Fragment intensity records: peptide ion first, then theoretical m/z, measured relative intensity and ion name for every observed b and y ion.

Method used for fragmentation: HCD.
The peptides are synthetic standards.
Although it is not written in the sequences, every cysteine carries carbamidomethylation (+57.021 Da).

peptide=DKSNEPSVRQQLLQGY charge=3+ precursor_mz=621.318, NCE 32
182.081 [1000] "y1"
239.103 [837] "y2"
244.129 [123] "b2"
287.627 [10] "b5++"
331.161 [53] "b3"
367.161 [139] "y3"
445.204 [54] "b4"
480.245 [20] "y4"
507.254 [16] "b9++"
571.283 [76] "b10++"
574.247 [162] "b5"
635.313 [616] "b11++"
691.855 [531] "b12++"
748.397 [272] "b13++"
758.332 [13] "b7"
812.426 [161] "b14++"
840.937 [48] "b15++"
857.400 [20] "b8"
1141.560 [17] "b10"
1269.618 [18] "b11"
1382.702 [15] "b12"

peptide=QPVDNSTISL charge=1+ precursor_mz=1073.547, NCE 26
325.187 [292] "b3"
440.214 [112] "b4"
554.257 [182] "b5"
641.289 [225] "b6"
742.337 [443] "b7"
749.368 [96] "y7"
848.436 [70] "y8"
855.421 [1000] "b8"
942.453 [463] "b9"
945.489 [161] "y9"

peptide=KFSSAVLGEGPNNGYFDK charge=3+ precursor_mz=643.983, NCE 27
147.113 [292] "y1"
262.140 [187] "y2"
367.216 [48] "b7++"
409.208 [160] "y3"
460.248 [58] "b9++"
477.719 [493] "y8++"
506.230 [478] "y9++"
521.272 [178] "b5"
570.751 [71] "y10++"
572.271 [76] "y4"
599.262 [133] "y11++"
620.340 [1000] "b6"
629.293 [242] "y5"
655.804 [110] "y12++"
733.424 [382] "b7"
743.336 [180] "y6"
790.446 [282] "b8"
857.379 [144] "y7"
919.488 [181] "b9"
954.432 [484] "y8"
976.510 [171] "b10"
1011.453 [448] "y9"
1140.496 [139] "y10"
1197.517 [199] "y11"

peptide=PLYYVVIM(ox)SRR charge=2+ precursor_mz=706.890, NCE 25
175.119 [1000] "y1"
211.144 [434] "b2"
374.207 [359] "b3"
418.252 [86] "y3"
537.271 [366] "b4"
601.821 [172] "y9++"
636.339 [276] "b5"
735.408 [249] "b6"
777.440 [238] "y6"
848.492 [124] "b7"
1238.660 [458] "b10"

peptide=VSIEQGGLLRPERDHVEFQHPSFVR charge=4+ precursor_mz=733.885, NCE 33
175.119 [194] "y1"
187.108 [184] "b2"
303.174 [123] "y5++"
371.703 [53] "y6++"
508.288 [68] "y4"
605.341 [536] "y5"
688.360 [43] "b18+++"
742.399 [123] "y6"
773.742 [43] "y19+++"
792.749 [216] "y20+++"
827.416 [53] "y13++"
835.435 [408] "y21+++"
878.449 [693] "y22+++"
916.144 [567] "y23+++"
940.464 [146] "y15++"
945.155 [1000] "y24+++"
958.503 [71] "b17++"
1017.526 [70] "y8"
1096.066 [153] "b19++"
1164.596 [65] "b20++"

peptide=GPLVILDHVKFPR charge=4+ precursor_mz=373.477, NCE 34
136.589 [19] "y2++"
155.081 [586] "b2"
175.119 [287] "y1"
210.124 [17] "y3++"
261.826 [17] "y6+++"
268.166 [385] "b3"
272.172 [490] "y2"
323.705 [16] "y5++"
367.234 [131] "b4"
392.235 [731] "y6++"
419.240 [372] "y3"
449.748 [439] "y7++"
506.290 [523] "y8++"
547.335 [1000] "y4"
562.832 [344] "y9++"
612.367 [66] "y10++"
646.404 [651] "y5"
783.462 [172] "y6"
898.489 [170] "y7"
1011.573 [73] "y8"